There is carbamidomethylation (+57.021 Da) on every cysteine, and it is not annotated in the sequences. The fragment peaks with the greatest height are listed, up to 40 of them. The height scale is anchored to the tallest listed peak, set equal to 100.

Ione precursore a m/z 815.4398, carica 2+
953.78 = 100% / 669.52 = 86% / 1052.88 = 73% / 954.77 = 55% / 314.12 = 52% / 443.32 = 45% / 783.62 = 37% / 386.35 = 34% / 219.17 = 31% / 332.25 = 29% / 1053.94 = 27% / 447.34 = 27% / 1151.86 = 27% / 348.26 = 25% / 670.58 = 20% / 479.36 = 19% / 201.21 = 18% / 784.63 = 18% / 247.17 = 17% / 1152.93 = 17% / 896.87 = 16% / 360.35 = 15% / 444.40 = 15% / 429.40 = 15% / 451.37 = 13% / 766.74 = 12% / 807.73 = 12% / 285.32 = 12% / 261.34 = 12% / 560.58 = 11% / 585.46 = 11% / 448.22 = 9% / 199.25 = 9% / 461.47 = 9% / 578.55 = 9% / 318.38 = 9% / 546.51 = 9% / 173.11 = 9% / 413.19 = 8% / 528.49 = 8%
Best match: MSIFVVGINPEGPAAK
Estimated confidence: very high
Formula: C74H120N18O21S; Share of listed intensity explained: 78%; Cleavages seen: 10 of 15; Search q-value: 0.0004; Observed mass: 1628.865 Da; Order taken from the database: M1-S2, P10-E11, P13-K16
Fragment ions: 953.78 (y10), 669.52 (y7), 1052.88 (y11), 954.77 (y10 iso1), 314.12 (b3-H2O), 443.32 (y5), 783.62 (y8), 386.35 (y4), 219.17 (b2), 332.25 (b3), 1053.94 (y11 iso1), 1151.86 (y12), 670.58 (y7 iso1), 479.36 (b4), 201.21 (b2-H2O or y2-NH3), 784.63 (y8 iso1), 1152.93 (y12 iso1), 896.87 (y9), 444.40 (y5 iso1), 451.37 (a4), 560.58 (b5-H2O), 461.47 (b4-H2O), 578.55 (b5)

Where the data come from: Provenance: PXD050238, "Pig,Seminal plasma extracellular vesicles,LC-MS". Origin (species): Sus scrofa domesticus. Conditions of this sample: strain: Yorkshire; material: seminal plasma extracellular vesicles; extract: ultracentrifugation-isolated vesicles, urea lysis, FASP trypsin digest. Digestion was done with trypsin. Instrument used: Orbitrap Fusion. Fragmentation used: HCD. Fragments were measured at unit resolution, so match them within 0.5 m/z.